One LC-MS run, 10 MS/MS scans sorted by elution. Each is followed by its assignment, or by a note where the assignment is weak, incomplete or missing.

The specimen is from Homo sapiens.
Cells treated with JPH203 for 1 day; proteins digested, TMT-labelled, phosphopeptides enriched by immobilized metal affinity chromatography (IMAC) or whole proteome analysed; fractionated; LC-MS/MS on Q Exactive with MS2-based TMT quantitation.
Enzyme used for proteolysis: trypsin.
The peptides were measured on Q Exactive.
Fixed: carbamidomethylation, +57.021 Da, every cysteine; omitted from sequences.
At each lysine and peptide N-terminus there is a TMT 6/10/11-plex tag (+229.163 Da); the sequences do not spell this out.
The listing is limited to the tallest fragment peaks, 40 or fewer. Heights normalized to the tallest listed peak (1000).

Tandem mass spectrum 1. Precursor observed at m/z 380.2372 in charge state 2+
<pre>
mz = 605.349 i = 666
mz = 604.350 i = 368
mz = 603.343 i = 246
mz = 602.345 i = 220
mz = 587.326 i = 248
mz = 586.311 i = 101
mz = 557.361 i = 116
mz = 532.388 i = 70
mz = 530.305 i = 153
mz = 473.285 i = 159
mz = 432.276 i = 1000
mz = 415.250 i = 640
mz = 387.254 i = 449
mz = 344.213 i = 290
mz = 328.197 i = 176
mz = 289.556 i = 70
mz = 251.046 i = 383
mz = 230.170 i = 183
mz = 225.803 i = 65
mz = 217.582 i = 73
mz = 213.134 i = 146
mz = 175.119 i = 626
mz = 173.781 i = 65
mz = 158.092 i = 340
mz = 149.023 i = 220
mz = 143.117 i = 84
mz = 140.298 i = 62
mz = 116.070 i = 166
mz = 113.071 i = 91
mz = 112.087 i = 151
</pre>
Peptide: not identified

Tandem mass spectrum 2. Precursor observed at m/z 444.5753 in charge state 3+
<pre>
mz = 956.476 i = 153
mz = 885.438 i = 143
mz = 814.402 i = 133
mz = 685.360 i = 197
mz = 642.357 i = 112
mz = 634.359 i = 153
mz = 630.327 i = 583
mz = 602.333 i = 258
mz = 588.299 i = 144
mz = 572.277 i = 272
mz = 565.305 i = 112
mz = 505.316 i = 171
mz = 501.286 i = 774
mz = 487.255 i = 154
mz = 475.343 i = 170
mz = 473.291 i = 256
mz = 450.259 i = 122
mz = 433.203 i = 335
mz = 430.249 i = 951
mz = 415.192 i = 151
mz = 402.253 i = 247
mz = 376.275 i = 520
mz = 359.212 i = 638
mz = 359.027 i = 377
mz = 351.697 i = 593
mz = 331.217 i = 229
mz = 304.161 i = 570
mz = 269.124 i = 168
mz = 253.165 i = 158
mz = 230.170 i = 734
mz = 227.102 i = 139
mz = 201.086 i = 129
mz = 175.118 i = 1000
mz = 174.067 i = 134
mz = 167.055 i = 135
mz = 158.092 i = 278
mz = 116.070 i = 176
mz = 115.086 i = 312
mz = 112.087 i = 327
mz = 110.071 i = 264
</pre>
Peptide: EAAERELER
Confidence: fairly confident, 90%
Other candidates: none
Marked peaks: imm R-NH3 112.087, y1-NH3 158.092, y1 175.118, int. AE 201.086, intact tag 230.170, y2 304.161, a1 331.217, y5^2+ 351.697, b1 359.212, a2 402.253, int. ERE 415.192, b2 430.249, a3 473.291, y8^2+ 487.255, b3 501.286, a4 602.333, b4 630.327, y5-NH3 685.360, y6-NH3 814.402, y7-NH3 885.438, y8-NH3 956.476

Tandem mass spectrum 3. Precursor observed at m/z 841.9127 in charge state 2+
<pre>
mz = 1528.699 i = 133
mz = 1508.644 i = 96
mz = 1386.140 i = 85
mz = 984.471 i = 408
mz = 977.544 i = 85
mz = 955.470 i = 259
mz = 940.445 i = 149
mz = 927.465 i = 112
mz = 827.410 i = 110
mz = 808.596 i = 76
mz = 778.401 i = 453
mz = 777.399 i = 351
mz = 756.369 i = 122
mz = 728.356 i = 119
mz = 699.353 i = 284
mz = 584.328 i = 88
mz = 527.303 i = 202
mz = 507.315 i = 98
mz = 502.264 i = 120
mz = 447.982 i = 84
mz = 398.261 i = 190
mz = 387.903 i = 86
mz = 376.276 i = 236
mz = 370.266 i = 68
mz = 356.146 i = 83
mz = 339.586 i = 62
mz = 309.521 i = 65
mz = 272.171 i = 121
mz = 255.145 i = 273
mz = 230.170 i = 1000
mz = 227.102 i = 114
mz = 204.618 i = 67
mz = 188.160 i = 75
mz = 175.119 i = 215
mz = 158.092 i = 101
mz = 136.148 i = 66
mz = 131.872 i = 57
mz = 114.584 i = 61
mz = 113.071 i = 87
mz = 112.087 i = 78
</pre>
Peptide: unknown

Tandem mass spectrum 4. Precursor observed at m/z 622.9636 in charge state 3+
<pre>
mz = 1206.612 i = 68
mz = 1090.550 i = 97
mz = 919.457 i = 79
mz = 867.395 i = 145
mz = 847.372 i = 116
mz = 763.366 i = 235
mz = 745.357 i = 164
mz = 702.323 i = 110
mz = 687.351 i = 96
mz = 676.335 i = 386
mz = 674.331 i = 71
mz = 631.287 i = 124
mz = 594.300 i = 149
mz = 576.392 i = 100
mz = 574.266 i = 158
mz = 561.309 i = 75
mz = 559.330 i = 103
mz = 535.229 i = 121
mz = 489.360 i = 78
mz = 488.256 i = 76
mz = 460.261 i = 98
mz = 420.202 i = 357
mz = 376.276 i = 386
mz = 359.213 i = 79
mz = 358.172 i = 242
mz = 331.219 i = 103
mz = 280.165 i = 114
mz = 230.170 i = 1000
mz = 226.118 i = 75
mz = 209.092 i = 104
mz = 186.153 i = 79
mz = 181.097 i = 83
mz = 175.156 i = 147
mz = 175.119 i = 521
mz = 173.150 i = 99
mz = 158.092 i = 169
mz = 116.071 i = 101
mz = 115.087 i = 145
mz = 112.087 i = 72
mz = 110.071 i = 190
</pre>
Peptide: unassigned

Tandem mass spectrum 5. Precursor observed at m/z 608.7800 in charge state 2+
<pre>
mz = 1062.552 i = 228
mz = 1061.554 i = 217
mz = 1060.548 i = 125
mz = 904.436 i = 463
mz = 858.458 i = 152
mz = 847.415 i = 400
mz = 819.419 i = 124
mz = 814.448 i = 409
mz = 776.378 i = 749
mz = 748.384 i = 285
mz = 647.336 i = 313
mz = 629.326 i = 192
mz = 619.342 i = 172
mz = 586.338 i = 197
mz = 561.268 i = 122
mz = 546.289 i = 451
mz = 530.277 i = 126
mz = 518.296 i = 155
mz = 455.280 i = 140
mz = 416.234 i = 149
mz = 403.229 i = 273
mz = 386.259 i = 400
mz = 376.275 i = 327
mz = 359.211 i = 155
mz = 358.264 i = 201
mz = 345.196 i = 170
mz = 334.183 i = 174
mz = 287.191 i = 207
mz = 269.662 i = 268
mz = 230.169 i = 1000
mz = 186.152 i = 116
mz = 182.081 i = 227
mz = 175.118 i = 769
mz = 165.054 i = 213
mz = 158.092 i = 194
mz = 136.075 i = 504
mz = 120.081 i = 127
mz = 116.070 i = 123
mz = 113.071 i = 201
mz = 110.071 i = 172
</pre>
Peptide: not identified

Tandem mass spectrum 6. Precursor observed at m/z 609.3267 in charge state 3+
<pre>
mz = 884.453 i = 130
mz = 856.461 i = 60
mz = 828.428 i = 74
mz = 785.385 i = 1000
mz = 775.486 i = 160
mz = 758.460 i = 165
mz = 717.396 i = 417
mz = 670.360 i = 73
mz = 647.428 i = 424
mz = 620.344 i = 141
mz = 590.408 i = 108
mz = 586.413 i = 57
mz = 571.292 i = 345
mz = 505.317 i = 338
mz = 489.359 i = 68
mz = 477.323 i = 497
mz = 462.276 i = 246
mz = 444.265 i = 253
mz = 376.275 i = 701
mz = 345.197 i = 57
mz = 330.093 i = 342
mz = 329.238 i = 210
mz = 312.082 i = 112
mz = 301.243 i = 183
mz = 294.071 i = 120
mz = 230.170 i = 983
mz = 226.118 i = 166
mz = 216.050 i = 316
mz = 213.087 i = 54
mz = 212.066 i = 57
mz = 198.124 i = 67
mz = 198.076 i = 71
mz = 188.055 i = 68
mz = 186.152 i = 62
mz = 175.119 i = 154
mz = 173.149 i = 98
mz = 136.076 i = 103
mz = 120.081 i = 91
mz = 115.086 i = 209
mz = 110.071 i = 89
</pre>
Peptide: unassigned

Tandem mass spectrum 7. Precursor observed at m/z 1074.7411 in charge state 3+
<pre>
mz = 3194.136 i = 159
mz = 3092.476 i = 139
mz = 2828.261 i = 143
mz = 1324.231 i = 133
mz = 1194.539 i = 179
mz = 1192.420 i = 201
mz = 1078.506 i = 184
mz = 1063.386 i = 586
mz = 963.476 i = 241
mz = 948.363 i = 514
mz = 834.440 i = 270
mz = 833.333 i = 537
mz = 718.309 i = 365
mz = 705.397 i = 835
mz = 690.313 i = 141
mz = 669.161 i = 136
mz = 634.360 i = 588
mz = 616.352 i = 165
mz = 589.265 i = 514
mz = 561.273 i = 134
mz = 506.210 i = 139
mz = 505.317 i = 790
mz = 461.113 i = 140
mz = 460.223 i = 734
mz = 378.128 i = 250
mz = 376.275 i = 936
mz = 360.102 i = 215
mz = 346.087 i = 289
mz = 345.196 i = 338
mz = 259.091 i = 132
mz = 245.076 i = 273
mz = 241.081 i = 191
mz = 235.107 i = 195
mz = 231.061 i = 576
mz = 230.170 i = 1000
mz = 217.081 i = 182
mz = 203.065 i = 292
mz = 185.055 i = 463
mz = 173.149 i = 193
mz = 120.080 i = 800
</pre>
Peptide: no confident match

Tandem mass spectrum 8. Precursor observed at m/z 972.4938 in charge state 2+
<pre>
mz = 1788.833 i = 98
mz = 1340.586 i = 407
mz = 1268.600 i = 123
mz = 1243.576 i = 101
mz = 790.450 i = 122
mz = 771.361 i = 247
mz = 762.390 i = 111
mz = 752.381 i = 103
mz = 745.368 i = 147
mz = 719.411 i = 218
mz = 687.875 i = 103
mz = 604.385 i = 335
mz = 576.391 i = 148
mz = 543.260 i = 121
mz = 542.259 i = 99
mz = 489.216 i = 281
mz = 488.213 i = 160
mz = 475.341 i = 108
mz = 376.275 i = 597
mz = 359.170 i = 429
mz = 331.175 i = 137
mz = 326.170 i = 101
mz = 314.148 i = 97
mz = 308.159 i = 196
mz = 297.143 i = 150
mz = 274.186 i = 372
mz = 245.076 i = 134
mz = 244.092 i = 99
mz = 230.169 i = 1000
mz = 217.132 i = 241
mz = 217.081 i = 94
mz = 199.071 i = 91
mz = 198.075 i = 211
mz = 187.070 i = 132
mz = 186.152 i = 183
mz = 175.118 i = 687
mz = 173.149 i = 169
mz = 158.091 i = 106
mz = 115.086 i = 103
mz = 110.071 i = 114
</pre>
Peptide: unassigned

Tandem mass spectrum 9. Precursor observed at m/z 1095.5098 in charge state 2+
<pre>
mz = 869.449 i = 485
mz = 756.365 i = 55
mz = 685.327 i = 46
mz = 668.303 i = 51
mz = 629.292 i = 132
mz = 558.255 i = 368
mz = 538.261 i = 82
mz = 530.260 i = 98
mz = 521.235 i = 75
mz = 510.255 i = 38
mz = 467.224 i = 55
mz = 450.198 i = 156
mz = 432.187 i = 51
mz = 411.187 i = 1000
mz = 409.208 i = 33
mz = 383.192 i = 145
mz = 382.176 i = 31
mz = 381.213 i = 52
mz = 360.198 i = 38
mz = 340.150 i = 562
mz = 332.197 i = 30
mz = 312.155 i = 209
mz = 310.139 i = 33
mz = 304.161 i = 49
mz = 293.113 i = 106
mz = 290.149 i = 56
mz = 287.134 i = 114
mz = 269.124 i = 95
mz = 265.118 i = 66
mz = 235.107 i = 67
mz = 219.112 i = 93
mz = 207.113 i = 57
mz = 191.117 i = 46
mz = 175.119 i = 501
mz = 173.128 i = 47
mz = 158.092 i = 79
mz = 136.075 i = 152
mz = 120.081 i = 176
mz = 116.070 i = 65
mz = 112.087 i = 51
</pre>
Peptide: no reliable match

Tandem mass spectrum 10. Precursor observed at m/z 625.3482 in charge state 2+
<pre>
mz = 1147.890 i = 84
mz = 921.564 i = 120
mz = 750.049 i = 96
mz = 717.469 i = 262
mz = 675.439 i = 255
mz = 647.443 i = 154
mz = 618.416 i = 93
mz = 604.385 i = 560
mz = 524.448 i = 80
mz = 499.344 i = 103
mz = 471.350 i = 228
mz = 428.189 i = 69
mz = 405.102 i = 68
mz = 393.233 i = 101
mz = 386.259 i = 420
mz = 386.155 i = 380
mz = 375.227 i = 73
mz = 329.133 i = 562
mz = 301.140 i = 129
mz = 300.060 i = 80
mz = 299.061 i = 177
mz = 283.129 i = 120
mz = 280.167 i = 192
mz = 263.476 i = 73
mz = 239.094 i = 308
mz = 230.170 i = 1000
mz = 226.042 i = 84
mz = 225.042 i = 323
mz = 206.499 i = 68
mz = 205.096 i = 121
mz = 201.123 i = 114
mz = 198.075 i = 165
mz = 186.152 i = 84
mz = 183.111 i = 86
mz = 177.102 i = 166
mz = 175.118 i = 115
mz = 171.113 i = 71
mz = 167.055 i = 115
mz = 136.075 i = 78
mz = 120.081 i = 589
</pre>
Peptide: unidentified